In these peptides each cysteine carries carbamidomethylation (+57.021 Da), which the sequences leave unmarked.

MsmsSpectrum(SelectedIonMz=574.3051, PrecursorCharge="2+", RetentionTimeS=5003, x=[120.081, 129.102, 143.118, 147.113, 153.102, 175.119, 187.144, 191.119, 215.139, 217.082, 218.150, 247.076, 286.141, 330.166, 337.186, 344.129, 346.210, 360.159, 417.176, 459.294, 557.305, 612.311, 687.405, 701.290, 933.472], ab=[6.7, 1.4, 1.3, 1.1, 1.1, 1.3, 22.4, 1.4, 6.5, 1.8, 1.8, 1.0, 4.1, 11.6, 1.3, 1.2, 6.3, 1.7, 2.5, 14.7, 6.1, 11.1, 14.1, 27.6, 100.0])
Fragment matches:
y1 +K 147.113
y2 +A 218.150
y4 +GA 346.210
y5 +L 459.294
y7 +LD 687.405
y9 +DM 933.472
b2 +TL 215.139
b3 +D 330.166
y1-H2O 129.102
a2 187.144
internal DM 247.076
internal DLG 286.141
internal LDM 360.159
Call: TLDMLDLGAAK
Confidence in the match: high
Mods: none | Calculated mass: 1146.5955 Da | Precursor mass error: +0.2 ppm | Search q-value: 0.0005 | Taxon: Homo sapiens | Residues the ladder does not order: T1-L2, L5-D6, G8-A9

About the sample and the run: The sample analysed here came from Homo sapiens. Experimental condition: clinical group: ovarian cancer metastasis; extract: ECM enrichment, urea solubilization, trypsin digest. Protein cleavage by trypsin. Which instrument? Q Exactive.